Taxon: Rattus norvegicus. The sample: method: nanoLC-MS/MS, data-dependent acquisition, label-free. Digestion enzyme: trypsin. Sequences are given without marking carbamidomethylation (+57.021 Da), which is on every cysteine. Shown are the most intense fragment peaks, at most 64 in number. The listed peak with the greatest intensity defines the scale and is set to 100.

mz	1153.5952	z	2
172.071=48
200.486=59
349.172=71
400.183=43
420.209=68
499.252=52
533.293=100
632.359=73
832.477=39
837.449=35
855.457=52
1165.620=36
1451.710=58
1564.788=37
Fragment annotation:
y(3)+ +SDK: 349.17
y(4)+ +A: 420.21
y(5)+ +L: 533.29
y(6)+ +V: 632.36
y(8)+ +SI: 832.48
y(10)+ +WF: 1165.62
y(13)+ +NGD: 1451.71
y(14)+ +L: 1564.79
b(2)+ +GN: 172.07
b(4)+ +LD: 400.18
b(5)+ +V: 499.25
b(8)+ +DKL: 855.46
b(8)-H2O+: 837.45
Putative peptide: GNLDVDKLNGDWFSIVLASDK
Reliability: 90%
Bonds covered: 11 of 20
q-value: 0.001
Protein match: RCG31930 (Mup4, A0A8I6A4R9)
Measured neutral mass: 2305.176 Da